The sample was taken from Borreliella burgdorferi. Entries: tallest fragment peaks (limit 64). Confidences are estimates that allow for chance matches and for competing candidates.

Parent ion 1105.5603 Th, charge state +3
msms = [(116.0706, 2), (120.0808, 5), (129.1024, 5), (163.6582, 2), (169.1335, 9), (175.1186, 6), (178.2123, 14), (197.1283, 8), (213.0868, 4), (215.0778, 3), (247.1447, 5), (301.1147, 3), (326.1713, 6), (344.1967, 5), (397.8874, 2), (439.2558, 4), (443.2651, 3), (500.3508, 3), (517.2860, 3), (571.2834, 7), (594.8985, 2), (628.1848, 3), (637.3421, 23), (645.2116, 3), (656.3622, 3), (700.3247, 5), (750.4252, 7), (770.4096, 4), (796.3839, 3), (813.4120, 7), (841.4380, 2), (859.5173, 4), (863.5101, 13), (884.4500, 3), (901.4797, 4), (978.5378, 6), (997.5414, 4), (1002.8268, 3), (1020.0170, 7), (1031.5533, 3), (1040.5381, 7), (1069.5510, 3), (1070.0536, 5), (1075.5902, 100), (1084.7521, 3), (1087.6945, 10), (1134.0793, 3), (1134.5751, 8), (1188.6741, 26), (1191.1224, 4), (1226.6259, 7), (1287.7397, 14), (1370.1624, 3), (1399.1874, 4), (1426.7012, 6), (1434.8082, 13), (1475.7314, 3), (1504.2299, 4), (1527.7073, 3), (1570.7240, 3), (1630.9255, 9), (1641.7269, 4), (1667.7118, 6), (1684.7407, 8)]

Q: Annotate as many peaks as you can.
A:
y1 +R	175.1186
y5	637.3421
y6 +L	750.4252
y7 +I	863.5101
y8 +D	978.5378
y9 +P	1075.5902
y10 +I	1188.6741
y11 +V	1287.7397
y12 +F	1434.8082
y14 +PV	1630.9255
b5	571.2834
b6 +E	700.3247
b7 +I	813.4120
b9 +NI	1040.5381
b15	1684.7407
b7-NH3	796.3839
b15-NH3	1667.7118
int(PV-CO)	169.1335
int(PV)	197.1283
int(DP)	213.0868
int(VF)	247.1447
int(IPD)	326.1713
int(PVF)	344.1967
int(IPDI)	439.2558
int(PVFV)	443.2651
Imm-F	120.0808

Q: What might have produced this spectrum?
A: (ac)-N(deam)GEKVEINIGDNENDPVFVIPDILPHLDR
Est. probability: 0.99
Lower-ranked matches: nothing close